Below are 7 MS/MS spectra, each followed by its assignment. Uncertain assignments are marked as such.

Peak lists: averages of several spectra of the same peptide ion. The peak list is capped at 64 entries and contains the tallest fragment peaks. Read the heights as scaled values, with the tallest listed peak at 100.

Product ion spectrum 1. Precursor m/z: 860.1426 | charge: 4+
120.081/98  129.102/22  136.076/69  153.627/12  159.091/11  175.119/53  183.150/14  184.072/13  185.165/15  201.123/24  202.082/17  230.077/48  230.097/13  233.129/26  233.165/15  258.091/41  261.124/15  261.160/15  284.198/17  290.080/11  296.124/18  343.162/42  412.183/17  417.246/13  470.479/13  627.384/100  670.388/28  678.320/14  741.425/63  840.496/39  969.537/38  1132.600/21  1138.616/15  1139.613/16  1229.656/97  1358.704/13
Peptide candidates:
* NDLSYAGNFLNMM(+15.99)FSTPC(+57.02)EPYEVNPILER (confidence 45%)
* NDLSYAGNFLNM(+15.99)MFSTPC(+57.02)EPYEVNPILER (confidence 45%)
The doubt is over which residue is modified.
From protein: Citrate synthase (gltA, P0ABH7)
Position in protein: 190-218
Fragment assignments under the best match:
- y(1), 175.119
- y(3), 417.246
- y(5), 627.384
- y(6), 741.425
- y(7), 840.496
- y(8), 969.537
- y(9), 1132.600
- y(10), 1229.656
- y(11), 1358.704
- b(2), 230.077
- b(3), 343.162
- b(4)-H2O, 412.183
- a(2), 202.082
- int LS, 201.123
- int PC(+57.02)-CO, 230.097
- int PY-CO, 233.129
- int FL-CO, 233.165
- int PC(+57.02), 258.091
- int PY, 261.124
- int FL, 261.160
- int C(+57.02)E, 290.080
- Imm-F, 120.081
- Imm-Y, 136.076

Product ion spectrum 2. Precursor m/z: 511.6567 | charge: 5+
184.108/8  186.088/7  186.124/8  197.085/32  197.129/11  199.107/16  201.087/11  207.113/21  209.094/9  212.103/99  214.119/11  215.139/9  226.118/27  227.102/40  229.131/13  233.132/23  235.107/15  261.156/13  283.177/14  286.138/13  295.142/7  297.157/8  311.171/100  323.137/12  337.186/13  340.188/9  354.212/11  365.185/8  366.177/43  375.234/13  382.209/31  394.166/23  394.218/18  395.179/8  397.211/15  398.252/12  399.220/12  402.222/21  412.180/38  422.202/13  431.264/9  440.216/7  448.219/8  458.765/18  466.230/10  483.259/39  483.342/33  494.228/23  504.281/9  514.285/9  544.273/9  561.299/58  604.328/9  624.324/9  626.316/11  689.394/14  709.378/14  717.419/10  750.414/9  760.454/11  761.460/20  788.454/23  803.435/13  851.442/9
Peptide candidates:
* NQRPELWHNYN(+0.98)GQINKGESIR (confidence 45%)
* N(+0.98)QRPELWHNYNGQINKGESIR (confidence 30%)
* NQRPELWHN(+0.98)YNGQINKGESIR (confidence 15%)
The doubt is over which residue is modified.
From protein: Sulfate adenylyltransferase subunit 2 (cysD, P21156)
Position in protein: 162-182
Fragment assignments under the best match:
- y(3), 375.234
- y(4), 504.281
- y(5), 561.299
- y(6), 689.394
- y(7), 803.435
- y(7)^2+, 402.222
- y(8)^2+, 458.765
- y(14)^3+, 544.273
- y(9)-NH3^2+, 514.285

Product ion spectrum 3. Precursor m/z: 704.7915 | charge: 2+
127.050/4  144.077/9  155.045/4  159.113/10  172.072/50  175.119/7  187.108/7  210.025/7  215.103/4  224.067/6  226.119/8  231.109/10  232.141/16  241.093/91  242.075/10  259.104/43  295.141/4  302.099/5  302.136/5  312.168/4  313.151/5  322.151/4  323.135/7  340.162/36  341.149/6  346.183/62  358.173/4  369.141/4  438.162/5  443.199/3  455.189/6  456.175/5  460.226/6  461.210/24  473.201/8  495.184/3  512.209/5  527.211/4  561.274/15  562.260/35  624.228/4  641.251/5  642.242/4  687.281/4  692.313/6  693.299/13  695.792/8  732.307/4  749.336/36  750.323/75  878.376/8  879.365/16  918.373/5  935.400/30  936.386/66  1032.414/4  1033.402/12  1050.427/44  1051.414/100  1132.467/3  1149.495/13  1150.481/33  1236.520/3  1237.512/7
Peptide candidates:
* NGSVDGEGMTN(+0.98)NGR (confidence 80%)
* NGSVDGEGMTNN(+0.98)GR (confidence 20%)
The doubt is over which residue is modified.
Fragment assignments under the best match:
- y(1), 175.119
- y(2), 232.141
- y(3), 346.183
- y(4), 461.210
- y(5), 562.260
- y(6), 693.299
- y(7), 750.323
- y(8), 879.365
- y(9), 936.386
- y(10), 1051.414
- y(11), 1150.481
- y(12), 1237.512
- b(2), 172.072
- b(3), 259.104
- b(4), 358.173
- b(5), 473.201
- y(4)-H2O, 443.199
- y(7)-H2O, 732.307
- y(9)-H2O, 918.373
- y(10)-H2O, 1033.402
- y(11)-H2O, 1132.467
- b(2)-NH3, 155.045
- b(3)-H2O, 241.093
- b(3)-NH3, 242.075
- b(4)-H2O, 340.162
- b(4)-NH3, 341.149
- b(5)-H2O, 455.189
- b(5)-NH3, 456.175
- b(6)-H2O, 512.209
- b(7)-H2O, 641.251
- b(7)-NH3, 642.242
- a(2), 144.077
- a(3), 231.109
- p-H2O^2+, 695.792
- int SV-CO, 159.113
- int SV, 187.108
- int VD, 215.103
- int DGE, 302.099
- int SVD, 302.136

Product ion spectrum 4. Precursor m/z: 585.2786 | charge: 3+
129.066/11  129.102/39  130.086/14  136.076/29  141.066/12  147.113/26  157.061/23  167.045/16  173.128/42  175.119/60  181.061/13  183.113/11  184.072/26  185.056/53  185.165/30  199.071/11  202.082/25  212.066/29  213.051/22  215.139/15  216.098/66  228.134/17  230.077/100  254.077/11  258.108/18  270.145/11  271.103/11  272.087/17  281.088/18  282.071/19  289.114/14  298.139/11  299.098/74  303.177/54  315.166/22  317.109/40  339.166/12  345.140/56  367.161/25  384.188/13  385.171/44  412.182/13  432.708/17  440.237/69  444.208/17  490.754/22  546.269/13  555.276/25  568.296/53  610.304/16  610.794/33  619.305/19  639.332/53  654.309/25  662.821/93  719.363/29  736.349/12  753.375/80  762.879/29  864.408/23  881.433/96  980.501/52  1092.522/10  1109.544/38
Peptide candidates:
* N(+0.98)NSLSQEVQNAQHQR (confidence 80%)
* NN(+0.98)SLSQEVQNAQHQR (confidence 20%)
The doubt is over which residue is modified.
From protein: Cell division protein ZapB (zapB, P0AF36)
Position in protein: 36-50
Fragment assignments under the best match:
- y(1), 175.119
- y(2), 303.177
- y(3), 440.237
- y(4), 568.296
- y(5), 639.332
- y(6), 753.375
- y(7), 881.433
- y(8), 980.501
- y(8)^2+, 490.754
- y(9), 1109.544
- y(9)^2+, 555.276
- y(10)^2+, 619.305
- y(11)^2+, 662.821
- y(12)^2+, 719.363
- y(13)^2+, 762.879
- b(2), 230.077
- b(3), 317.109
- y(6)-NH3, 736.349
- y(7)-NH3, 864.408
- y(7)-NH3^2+, 432.708
- y(9)-NH3, 1092.522
- y(9)-H2O^2+, 546.269
- y(10)-H2O^2+, 610.304
- y(10)-NH3^2+, 610.794
- y(11)-NH3^2+, 654.309
- b(2)-H2O, 212.066
- b(2)-NH3, 213.051
- b(3)-H2O, 299.098
- b(4)-H2O, 412.182
- a(2), 202.082
- a(3), 289.114
- int SQ, 216.098
- int VQ, 228.134
- int QE, 258.108
- int NSL, 315.166
- int SQE, 345.140
- int SQEV, 444.208

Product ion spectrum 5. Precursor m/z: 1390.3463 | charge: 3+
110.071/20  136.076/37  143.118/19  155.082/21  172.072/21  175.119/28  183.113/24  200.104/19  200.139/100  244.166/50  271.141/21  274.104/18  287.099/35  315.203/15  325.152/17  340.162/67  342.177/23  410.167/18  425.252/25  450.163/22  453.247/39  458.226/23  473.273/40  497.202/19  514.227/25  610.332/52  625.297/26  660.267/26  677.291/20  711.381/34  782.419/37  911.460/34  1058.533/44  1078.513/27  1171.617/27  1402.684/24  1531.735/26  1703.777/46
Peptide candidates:
* NLNGDYISDALAAQVGGIGIAPGANIGDEC(+57.02)ALFEATHGTAPK (confidence 90%)
Calculated mass: 4168.0171 Da
Share of listed intensity explained: 86%
From protein: Isocitrate dehydrogenase [NADP] (icd, P08200)
Position in protein: 303-344
Fragment assignments:
- y(2), 244.166
- y(3), 315.203
- y(5), 473.273
- y(6), 610.332
- y(7), 711.381
- y(8), 782.419
- y(9), 911.460
- y(10), 1058.533
- y(11), 1171.617
- y(13), 1402.684
- y(14), 1531.735
- y(16), 1703.777
- y(21)^2+, 1078.513
- b(3), 342.177
- b(5), 514.227
- b(6), 677.291
- b(3)-NH3, 325.152
- b(5)-NH3, 497.202
- b(6)-NH3, 660.267
- a(2), 200.139
- int PG, 155.082
- int NG, 172.072
- int AQ, 200.104
- int AAQ, 271.141
- int SDA, 274.104
- int NGD, 287.099
- int PGAN, 340.162
- int NGDY, 450.163
- int PGANI, 453.247
- Imm-H, 110.071
- Imm-Y, 136.076

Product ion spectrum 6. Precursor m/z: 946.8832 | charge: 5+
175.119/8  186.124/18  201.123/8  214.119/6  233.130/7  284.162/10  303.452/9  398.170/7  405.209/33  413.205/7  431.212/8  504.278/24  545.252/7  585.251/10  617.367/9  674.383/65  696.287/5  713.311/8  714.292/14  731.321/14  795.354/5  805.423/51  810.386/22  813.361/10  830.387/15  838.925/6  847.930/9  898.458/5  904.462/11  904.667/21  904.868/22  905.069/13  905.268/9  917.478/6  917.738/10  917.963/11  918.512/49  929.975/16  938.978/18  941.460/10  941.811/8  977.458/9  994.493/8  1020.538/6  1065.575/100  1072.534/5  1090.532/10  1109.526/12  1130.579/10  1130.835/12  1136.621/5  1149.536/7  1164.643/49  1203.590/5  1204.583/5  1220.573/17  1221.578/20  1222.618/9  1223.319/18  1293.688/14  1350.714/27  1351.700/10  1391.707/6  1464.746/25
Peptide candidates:
* NVPYSTDSTVPSASASELIDHALQM(+15.99)NKFEVEKDTIGDIIILPR (confidence 60%)
Fragment assignments:
- y(1), 175.119
- b(2), 214.119
- a(2), 186.124

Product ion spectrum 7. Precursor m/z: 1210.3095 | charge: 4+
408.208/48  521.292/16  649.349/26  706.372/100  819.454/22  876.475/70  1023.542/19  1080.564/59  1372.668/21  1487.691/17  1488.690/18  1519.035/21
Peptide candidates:
* NGNPSGEGFTSGVTNN(+0.98)GRDALRQNGDGVGGSITYDYEGFGIGGAISSSK (confidence 20%)
* NGNPSGEGFTSGVTNNGRDALRQN(+0.98)GDGVGGSITYDYEGFGIGGAISSSK (confidence 20%)
* N(+0.98)GNPSGEGFTSGVTNNGRDALRQNGDGVGGSITYDYEGFGIGGAISSSK (confidence 15%)
The doubt is over which residue is modified.
Fragment assignments under the best match:
- y(4), 408.208
- y(5), 521.292
- y(7), 649.349
- y(8), 706.372
- y(9), 819.454
- y(10), 876.475
- y(11), 1023.542
- y(12), 1080.564
- y(14), 1372.668
- y(15), 1487.691
- y(15) isotope, 1488.690

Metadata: The biological material was derived from Escherichia coli. These are HCD spectra.